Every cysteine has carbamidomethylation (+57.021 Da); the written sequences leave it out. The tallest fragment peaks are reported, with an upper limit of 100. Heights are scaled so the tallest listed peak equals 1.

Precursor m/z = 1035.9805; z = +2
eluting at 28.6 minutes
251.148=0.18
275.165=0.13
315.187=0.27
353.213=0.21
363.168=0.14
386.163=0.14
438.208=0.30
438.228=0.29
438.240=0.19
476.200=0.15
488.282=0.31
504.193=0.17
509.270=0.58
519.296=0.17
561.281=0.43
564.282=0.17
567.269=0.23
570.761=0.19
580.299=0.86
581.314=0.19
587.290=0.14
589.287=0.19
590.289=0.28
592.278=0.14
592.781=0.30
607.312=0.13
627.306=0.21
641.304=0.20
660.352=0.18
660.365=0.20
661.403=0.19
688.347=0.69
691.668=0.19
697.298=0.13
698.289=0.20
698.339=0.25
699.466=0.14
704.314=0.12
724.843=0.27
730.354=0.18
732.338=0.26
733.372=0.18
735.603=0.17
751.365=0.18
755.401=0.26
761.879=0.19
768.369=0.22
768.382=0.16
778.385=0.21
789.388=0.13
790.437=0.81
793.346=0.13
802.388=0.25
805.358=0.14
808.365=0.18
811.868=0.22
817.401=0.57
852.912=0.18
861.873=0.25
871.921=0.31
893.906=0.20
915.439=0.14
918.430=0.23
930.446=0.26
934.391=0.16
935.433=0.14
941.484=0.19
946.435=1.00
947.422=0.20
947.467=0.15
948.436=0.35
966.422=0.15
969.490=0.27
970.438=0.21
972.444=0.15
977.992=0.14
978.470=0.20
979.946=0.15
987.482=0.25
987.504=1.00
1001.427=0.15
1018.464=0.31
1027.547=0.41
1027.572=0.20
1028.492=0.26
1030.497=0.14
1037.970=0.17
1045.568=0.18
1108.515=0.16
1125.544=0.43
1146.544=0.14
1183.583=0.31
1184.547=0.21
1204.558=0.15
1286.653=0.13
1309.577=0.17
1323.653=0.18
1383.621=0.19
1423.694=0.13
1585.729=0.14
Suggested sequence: IHGSGHVEEPAS(+79.97)PLAAYQK (0.99)
Chemical formula: C88H136N25O31P
Calculated monoisotopic mass: 2069.9572 Da
Precursor error: -5.2 ppm
Share of listed intensity explained: 32%
Backbone bonds with an ion: 10 of 18
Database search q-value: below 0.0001
From protein: Ankyrin-3 (ANK3, Q12955)
Location: 4287-4305
Organism: Homo sapiens
Observed mass: 2069.946 Da
Order not fixed by the main ion series: I1-H2, G3-H6, A11-S12, P13-L14, Y17-K19
Fragment annotation:
438.240 → y3
509.270 → y4
580.299 → y5
790.437 → y7
1028.492 → y9
1125.544 → y10
1383.621 → y12
251.148 → b2
589.287 → b6
688.347 → b7
817.401 → b8
946.435 → b9
1027.547 → y10-H3PO4
1108.515 → y10-NH3
930.446 → y18-H3PO4^2
970.438 → y18-H2O^2
592.278 → b12-H3PO4^2
768.382 → b16-H3PO4^2
808.365 → b16-H2O^2
660.352 → a7
363.168 → AYQ internal

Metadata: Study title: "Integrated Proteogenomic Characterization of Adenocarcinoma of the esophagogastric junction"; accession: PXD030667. The origin of the sample is Homo sapiens. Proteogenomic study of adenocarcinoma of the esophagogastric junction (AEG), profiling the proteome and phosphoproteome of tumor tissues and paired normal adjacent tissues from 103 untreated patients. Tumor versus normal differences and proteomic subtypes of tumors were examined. Proteolysis was carried out with trypsin. The measurements were made on autoflex.